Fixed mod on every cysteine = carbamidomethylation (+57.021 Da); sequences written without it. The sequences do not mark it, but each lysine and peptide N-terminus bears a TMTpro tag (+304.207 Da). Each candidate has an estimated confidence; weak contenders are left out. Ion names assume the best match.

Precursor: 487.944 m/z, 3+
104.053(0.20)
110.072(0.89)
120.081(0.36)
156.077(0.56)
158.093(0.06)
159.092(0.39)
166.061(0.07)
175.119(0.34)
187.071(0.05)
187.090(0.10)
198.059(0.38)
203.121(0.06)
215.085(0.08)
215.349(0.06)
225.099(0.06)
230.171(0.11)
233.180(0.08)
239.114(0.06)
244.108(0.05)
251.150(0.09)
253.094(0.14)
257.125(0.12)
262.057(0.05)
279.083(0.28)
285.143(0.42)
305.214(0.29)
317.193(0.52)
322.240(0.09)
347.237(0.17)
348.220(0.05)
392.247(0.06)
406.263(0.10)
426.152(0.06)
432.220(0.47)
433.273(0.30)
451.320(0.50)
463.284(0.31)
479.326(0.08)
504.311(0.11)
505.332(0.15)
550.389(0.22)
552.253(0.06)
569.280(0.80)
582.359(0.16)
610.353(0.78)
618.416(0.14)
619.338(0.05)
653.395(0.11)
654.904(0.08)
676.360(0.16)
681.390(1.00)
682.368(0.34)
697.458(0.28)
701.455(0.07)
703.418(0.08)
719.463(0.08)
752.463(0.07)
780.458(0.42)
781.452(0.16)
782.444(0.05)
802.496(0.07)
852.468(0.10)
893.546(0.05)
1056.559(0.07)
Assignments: y1 (175.12) | y3 (317.19) | y4 (432.22) | y5 (569.28) | y5 2+ (285.14) | y6 (682.37) | y8 (852.47) | y10 (1056.56) | b1 (406.26) | b2 (463.28) | b3 (610.35) | b4 (681.39) | b5 (780.46) | b6 (893.55) | y1-NH3 (158.09) | y5-NH3 (552.25) | a3 (582.36) | a4 (653.40) | a5 (752.46) | int DA (187.07) | int HD-CO (225.10) | int IH (251.15) | int HD (253.09) | imm. H (110.07) | imm. F (120.08) | tag ion (305.21)
ID: TGFAVIHDAAR
Posterior probability: 0.99
Modifications: only the fixed ones
Theoretical neutral mass: 1460.8061 Da
Explained intensity: 59%
Backbone bonds with an ion: 9 of 10
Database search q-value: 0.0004
Species: Homo sapiens
Order not shown by the fragments: none

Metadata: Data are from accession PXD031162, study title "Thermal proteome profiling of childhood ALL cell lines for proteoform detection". This one is from Homo sapiens. Conditions of this sample: material: cells; health: childhood B cell precursor acute lymphoblastic leukemia; extract: soluble protein after heat treatment; fraction: 55. The protease used was trypsin. The measurements used Q Exactive HF as the mass spectrometer and HCD for fragmentation.